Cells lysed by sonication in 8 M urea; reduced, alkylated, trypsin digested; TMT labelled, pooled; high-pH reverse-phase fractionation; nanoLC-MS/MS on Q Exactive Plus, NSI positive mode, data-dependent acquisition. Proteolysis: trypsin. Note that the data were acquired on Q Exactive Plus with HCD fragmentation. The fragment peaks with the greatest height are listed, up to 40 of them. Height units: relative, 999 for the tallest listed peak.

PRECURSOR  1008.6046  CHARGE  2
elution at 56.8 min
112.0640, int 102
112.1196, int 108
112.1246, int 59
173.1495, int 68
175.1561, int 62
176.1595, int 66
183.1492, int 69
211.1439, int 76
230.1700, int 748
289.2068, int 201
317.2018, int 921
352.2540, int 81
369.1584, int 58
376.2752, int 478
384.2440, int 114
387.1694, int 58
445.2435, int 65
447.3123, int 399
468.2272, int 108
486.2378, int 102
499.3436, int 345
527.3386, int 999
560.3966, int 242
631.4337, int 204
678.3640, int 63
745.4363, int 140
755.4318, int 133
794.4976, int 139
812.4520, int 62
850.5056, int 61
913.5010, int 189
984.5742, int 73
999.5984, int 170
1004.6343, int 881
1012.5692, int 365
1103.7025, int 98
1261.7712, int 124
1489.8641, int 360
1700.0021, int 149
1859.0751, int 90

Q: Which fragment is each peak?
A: 376.2752 y1 +K(+229.16), 447.3123 y2 +A, 560.3966 y3 +L, 631.4337 y4 +A, 794.4976 y5 +Y, 1004.6343 y7 +PL, 1103.7025 y8 +V, 1261.7712 y10 +GT, 1489.8641 y12 +PM, 745.4363 y12++, 1700.0021 y14 +PL, 850.5056 y14++, 317.2018 b1 +(+229.16)-S, 527.3386 b3 +PL, 755.4318 b5 +PM, 812.4520 b6 +G, 913.5010 b7 +T, 1012.5692 b8 +V, 289.2068 a1, 499.3436 a3, 984.5742 a8, 999.5984 parent-H2O++, 183.1492 internal-PL-CO, 211.1439 internal-PL, 387.1694 internal-PMGT, 445.2435 internal-PLYA, 486.2378 internal-PMGTV, 230.1700 intact tag

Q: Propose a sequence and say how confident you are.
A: {"(+229.16)-SPLPMGTVPLYALAK(+229.16)": "confident, 99%"}